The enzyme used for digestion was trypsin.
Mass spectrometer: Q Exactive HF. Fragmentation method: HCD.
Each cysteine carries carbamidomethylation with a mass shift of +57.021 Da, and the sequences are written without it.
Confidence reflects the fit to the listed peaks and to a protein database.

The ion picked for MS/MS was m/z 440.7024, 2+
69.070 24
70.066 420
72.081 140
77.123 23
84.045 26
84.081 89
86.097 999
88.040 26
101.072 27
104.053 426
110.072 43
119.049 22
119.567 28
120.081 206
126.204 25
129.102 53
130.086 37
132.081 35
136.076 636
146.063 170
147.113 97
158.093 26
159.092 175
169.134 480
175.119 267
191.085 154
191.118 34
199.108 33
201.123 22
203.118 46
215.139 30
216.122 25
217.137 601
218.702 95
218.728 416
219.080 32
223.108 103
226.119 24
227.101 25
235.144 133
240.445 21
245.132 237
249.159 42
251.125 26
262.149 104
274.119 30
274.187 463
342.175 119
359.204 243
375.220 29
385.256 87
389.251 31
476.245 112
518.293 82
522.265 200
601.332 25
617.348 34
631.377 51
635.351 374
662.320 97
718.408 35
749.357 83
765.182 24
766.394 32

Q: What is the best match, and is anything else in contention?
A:
#1 MSWSDVR, probability 0.98

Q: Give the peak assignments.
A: 175.119 (y1+), 274.187 (y2+), 476.245 (y4+), 662.320 (y5+), 749.357 (y6+), 219.080 (b2+), 158.093 (y1-NH3+), 191.085 (a2+), 72.081 (immonium V), 88.040 (immonium D), 104.053 (immonium M), 159.092 (immonium W)
Another precursor seems to contribute: IMLYPSR [z=2] - 245.132 (b2+), 262.149 (y2+), 359.204 (y3+), 522.265 (y4+), 635.351 (y5+), 766.394 (y6+)